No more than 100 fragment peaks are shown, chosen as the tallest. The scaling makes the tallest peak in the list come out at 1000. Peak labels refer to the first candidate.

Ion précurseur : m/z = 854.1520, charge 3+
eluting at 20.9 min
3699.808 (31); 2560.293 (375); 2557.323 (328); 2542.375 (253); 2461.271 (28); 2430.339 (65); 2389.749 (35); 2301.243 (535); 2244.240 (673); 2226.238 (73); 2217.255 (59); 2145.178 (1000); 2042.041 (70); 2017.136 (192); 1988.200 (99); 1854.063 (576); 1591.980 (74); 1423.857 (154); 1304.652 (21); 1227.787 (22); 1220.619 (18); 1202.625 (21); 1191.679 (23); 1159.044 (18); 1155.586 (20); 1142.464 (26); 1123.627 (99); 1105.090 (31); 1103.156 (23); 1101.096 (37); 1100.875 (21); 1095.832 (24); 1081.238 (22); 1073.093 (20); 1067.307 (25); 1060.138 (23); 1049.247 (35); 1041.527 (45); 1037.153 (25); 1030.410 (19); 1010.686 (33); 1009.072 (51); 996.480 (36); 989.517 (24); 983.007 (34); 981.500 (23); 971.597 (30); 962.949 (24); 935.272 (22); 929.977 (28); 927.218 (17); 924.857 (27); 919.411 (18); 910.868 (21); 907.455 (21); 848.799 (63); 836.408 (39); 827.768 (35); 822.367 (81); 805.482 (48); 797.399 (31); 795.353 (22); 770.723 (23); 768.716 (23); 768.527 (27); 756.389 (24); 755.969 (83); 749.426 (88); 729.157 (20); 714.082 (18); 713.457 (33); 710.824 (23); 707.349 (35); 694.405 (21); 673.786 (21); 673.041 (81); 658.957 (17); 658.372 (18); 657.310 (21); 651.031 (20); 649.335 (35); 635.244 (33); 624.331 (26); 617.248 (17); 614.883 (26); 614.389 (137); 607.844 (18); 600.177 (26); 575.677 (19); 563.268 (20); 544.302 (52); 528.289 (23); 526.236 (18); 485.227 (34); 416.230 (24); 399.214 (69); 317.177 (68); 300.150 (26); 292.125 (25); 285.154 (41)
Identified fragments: {"QVG internal": 285.154, "YQ internal": 292.125, "y3-NH3": 300.150, "y3": 317.177, "y4-NH3": 399.214, "y4": 416.230, "y5": 544.302, "b10(2+)": 614.389, "b10(2+) iso1": 614.883, "y6": 707.349, "b13(2+)": 755.969, "b14(2+)": 805.482, "y7": 836.408, "y17(2+)": 989.517, "b17(2+)": 1009.072, "b18(2+)": 1073.093, "b10": 1227.787, "b12": 1423.857, "b14-H2O": 1591.980, "b16": 1854.063, "b17": 2017.136, "b18": 2145.178, "y19-H2O": 2217.255, "b19-H2O": 2226.238, "b19": 2244.240, "b20": 2301.243, "y21": 2461.271}
Potential peptides:
#1 VLLKEYRVILPVSVDEYQVGQL (99%)
Chemical formula: C119H194N28O34
Mass error: +1.1 ppm
Intensity explained: 57%
Bonds covered: 12 of 21
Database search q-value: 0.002
Taxon: Rattus norvegicus
Measured neutral mass: 2559.434 Da

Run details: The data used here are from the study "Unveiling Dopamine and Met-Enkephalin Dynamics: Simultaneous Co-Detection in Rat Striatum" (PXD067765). Sampled organism(s): Rattus norvegicus. Sample conditions: material: striatal slice releasate; extract: C18 microbead capture. No digest: the peptides were measured without adding a protease. The spectra were recorded on timsTOF Pro 2.